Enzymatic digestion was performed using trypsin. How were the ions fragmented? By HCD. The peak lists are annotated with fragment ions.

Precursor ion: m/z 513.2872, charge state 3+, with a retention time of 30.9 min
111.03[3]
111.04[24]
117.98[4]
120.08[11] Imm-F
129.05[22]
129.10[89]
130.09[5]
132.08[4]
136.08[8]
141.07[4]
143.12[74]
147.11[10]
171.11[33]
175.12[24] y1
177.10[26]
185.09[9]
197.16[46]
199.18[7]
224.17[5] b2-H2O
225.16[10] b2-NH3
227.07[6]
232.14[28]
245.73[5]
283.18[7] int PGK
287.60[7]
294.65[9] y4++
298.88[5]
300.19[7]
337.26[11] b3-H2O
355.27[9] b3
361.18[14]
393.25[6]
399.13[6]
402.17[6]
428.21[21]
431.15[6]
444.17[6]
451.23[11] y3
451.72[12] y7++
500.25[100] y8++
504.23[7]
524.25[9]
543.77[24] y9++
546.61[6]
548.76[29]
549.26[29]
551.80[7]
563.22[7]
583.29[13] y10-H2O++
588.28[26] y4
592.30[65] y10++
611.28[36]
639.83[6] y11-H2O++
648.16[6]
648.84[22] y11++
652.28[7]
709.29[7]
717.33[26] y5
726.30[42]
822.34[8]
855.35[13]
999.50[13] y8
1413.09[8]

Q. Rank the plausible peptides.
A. KIIPSPGKEHFER (confidence 99%)

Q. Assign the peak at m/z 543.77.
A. m/z 543.77 is identified as y9++, representing the last 9 residues (SPGKEHFER), charge 2+.

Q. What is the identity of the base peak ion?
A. At m/z 500.25: y8++, corresponding to the last 8 residues (PGKEHFER), charge 2+.

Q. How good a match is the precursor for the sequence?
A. The deviation from the calculated m/z of 513.2877 is -1.0 ppm.

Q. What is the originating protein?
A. Coiled-coil domain-containing protein 158 (CCDC158, Q5M9N0), residues 66 to 78.